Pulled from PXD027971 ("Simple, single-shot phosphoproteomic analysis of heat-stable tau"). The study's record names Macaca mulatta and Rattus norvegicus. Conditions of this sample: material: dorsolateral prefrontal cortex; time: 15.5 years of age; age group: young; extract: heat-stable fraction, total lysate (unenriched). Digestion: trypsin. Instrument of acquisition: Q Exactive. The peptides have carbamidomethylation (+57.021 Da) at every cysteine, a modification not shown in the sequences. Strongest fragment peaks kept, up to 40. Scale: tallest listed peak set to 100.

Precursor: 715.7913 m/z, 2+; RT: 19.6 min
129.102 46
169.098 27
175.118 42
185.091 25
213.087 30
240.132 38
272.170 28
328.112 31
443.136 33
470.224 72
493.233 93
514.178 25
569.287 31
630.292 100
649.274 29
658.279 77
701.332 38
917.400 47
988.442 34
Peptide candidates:
#1 DPDDASEAHGSSSR: secure, 99%
Modifications: none
Calculated monoisotopic mass: 1429.5706 Da
Precursor mass error: -1.8 ppm
Share of listed intensity explained: 71%
Bonds covered: 9 of 13
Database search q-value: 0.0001
Residues the ladder does not order: S6-E7, G10-S13
Marked peaks:
129.102 46 unknown
169.098 27 unknown
175.118 42 y(1)
185.091 25 a(2)
213.087 30 b(2)
240.132 38 unknown
272.170 28 unknown
328.112 31 b(3)
443.136 33 b(4)
470.224 72 unknown
493.233 93 y(5)
514.178 25 b(5)
569.287 31 unknown
630.292 100 y(6)
649.274 29 y(13)-H2O 2+
658.279 77 y(13) 2+
701.332 38 y(7)
917.400 47 y(9)
988.442 34 y(10)